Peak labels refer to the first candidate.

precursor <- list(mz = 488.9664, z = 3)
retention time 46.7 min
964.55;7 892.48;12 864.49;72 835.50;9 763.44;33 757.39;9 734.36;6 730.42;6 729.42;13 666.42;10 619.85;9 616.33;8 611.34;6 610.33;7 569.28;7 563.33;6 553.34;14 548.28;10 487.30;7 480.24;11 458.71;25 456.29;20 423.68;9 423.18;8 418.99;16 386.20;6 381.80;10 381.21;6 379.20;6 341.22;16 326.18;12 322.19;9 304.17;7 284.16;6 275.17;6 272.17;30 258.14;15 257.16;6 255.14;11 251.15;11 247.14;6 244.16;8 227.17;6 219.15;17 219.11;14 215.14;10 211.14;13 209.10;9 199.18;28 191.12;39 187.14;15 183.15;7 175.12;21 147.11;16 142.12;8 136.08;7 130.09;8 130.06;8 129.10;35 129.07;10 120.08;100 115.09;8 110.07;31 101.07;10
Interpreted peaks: 147.11 = y(1) +K; 275.17 = y(2) +Q; 619.85 = y(11) 2+; 227.17 = b(2) +IL; 341.22 = b(3) +N; 129.10 = y(1)-H2O; 130.09 = y(1)-NH3; 257.16 = y(2)-H2O; 258.14 = y(2)-NH3; 386.20 = y(3)-H2O; 611.34 = y(11)-NH3 2+; 199.18 = a(2); 101.07 = Imm-Q
Peptide: ILNVRPAIAIEQK
Est. probability: 90%
Elemental formula: C66H117N19O18 | Error: -3.4 ppm | Explained intensity: 18% | Backbone bonds with an ion: 4 of 12 | Protein's organism: Nitrospira moscoviensis | Residues whose order the peaks leave open: V4-E11

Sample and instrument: Organism of origin: Nitrospira moscoviensis. The sample: run type: fraction series; strain: M-1; genome: NZ_CP011801.1; material: cells; medium: NOB mineral salts medium with nitrite; setting: membrane bioreactor, steady state; extract: soluble protein fraction, high pH reversed-phase fractionated; fraction: high pH fraction 6. Cleaved with trypsin. Data were collected on Q Exactive.